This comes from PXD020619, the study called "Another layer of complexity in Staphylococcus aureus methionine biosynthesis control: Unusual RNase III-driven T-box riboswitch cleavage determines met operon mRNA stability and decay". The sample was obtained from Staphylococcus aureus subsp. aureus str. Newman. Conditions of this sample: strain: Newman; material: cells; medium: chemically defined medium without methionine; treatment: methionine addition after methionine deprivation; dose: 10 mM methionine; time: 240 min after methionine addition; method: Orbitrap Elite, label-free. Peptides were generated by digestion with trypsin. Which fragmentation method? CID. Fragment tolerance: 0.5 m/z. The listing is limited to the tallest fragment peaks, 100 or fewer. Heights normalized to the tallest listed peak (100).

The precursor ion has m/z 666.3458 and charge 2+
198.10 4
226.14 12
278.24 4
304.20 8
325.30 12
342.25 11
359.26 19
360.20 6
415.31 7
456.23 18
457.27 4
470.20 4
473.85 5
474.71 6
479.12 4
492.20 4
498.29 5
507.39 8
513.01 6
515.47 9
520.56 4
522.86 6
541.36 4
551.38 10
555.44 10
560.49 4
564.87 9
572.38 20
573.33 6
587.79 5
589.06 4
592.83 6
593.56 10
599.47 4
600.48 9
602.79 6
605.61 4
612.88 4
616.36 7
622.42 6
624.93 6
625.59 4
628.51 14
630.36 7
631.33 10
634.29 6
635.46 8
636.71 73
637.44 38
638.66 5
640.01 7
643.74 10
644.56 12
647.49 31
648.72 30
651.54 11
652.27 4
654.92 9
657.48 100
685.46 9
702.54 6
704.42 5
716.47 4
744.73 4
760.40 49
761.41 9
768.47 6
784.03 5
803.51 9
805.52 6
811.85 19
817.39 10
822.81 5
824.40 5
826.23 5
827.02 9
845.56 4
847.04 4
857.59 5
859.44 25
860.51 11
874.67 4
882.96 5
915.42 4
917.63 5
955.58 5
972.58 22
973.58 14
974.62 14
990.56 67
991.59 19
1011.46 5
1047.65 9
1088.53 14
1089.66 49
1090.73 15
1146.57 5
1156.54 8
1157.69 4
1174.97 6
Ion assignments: no assignments
Rank 1: not identified